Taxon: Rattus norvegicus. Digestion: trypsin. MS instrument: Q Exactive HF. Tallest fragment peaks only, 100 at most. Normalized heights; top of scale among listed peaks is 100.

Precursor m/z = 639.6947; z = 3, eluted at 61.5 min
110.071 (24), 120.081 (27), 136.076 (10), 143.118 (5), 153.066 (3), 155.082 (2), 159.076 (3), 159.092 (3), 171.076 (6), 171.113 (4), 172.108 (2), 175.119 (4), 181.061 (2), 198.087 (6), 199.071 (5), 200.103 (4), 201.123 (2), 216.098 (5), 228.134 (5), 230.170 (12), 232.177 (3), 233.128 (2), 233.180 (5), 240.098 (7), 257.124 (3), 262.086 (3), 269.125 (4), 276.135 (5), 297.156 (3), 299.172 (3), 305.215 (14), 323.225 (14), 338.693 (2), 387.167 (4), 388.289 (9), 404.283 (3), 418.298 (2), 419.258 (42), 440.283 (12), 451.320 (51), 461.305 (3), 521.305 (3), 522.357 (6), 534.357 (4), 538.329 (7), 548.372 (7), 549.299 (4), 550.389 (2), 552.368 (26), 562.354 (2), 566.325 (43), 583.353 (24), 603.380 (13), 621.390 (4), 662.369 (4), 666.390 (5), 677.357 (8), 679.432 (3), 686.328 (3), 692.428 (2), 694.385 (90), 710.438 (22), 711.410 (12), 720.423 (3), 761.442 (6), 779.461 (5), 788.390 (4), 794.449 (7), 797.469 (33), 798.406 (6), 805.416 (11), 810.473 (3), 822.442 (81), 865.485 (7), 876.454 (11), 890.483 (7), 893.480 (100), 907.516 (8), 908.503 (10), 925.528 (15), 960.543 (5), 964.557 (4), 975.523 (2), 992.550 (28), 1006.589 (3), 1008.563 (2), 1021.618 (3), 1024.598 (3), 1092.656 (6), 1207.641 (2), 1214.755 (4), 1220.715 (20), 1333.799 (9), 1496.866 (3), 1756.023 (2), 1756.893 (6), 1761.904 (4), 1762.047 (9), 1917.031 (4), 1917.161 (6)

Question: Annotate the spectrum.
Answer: 893.480 -> b5, 694.385 -> b3, 822.442 -> b4, 451.320 -> y1, 566.325 -> b2, 419.258 -> b1, 797.469 -> y5, 992.550 -> b6, 120.081 -> imm F, 552.368 -> y2, 710.438 -> y4, 925.528 -> y6, 305.215 -> intact tag, 805.416 -> b4-NH3, 876.454 -> b5-NH3, 908.503 -> y6-NH3, 677.357 -> b3-NH3, 907.516 -> y6-H2O, 794.449 -> a4, 865.485 -> a5, 538.329 -> a2, 198.087 -> internal QS-H2O, 779.461 -> y5-H2O, 228.134 -> internal VQ, 216.098 -> internal QS, 666.390 -> a3, 143.118 -> internal AV-CO, 276.135 -> internal FQ, 534.357 -> y2-H2O, 200.103 -> internal QA, 621.390 -> y3-H2O, 964.557 -> a6, 171.113 -> internal AV, 549.299 -> b2-NH3, 1024.598 -> y7, 1006.589 -> y7-H2O, 257.124 -> internal QQ, 299.172 -> internal QAV, 159.076 -> internal SA, 172.108 -> internal QA-CO, 692.428 -> y4-H2O, 975.523 -> b6-NH3, 1207.641 -> b8

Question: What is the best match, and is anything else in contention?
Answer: [TMTpro]-NFQQAVQSASTK[TMTpro]
ID confidence: firm, 99%
Other possibilities: none in contention